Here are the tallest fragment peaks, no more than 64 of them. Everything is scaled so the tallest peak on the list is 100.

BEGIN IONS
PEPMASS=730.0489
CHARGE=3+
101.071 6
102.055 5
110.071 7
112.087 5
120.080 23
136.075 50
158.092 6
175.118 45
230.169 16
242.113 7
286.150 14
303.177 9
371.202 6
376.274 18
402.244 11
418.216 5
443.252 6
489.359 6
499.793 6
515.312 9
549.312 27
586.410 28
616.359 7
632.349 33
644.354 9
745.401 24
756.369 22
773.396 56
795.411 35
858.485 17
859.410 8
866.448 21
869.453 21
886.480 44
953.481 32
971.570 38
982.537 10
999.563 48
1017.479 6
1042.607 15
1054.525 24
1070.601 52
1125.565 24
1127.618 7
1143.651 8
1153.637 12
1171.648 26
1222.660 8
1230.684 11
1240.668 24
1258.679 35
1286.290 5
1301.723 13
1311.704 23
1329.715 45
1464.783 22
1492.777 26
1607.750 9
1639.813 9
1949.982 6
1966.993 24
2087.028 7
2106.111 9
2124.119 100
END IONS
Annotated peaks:
m/z 101.07: Q immonium
m/z 102.06: E immonium
m/z 112.09: R-NH3 immonium
m/z 120.08: F immonium
m/z 136.08: Y immonium
m/z 158.09: y1-NH3
m/z 175.12: y1
m/z 230.17: cleaved tag
m/z 286.15: y2-NH3
m/z 303.18: y2
m/z 402.24: y3
m/z 515.31: b2
m/z 549.31: y4
m/z 616.36: a3
m/z 632.35: y5-CH4SO
m/z 644.35: b3
m/z 745.40: a4
m/z 756.37: b4-NH3
m/z 773.40: b4
m/z 795.41: y6-CH4SO
m/z 858.49: a5
m/z 859.41: y6
m/z 866.45: y7-CH4SO
m/z 869.45: b5-NH3
m/z 886.48: b5
m/z 953.48: y8-CH4SO
m/z 971.57: a6
m/z 982.54: b6-NH3
m/z 999.56: b6
m/z 1017.48: y8
m/z 1042.61: a7
m/z 1054.53: y9-CH4SO
m/z 1070.60: b7
m/z 1125.57: y10-CH4SO
m/z 1143.65: a8
m/z 1153.64: b8-H2O
m/z 1171.65: b8
m/z 1230.68: a9
m/z 1240.67: b9-H2O
m/z 1258.68: b9
m/z 1301.72: a10
m/z 1311.70: b10-H2O
m/z 1329.72: b10
m/z 1464.78: a11
m/z 1492.78: b11
m/z 1639.81: b12
Leading candidate: [TMT6plex]-EREELLATSAYM[Oxidation]FVQR
ID confidence: very high
Molecular formula: C93[13C]4H155N24[15N]O30S
Calculated monoisotopic mass: 2187.1197 Da
Share of listed intensity explained: 79%
Cleavages seen: 14 of 15
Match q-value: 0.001
From protein: Propionyl-CoA carboxylase alpha chain, mitochondrial (NEMVEDRAFT_v1g171935, A7SLP5)
Species: Nematostella vectensis
Measured neutral mass: 2187.125 Da
Order not shown by the fragments: E1-R2

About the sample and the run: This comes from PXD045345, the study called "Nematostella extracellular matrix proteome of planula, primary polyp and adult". Sample origin: Nematostella vectensis. Sample conditions: material: decellularized mesoglea (extracellular matrix). Enzyme: trypsin. Acquired on Q Exactive.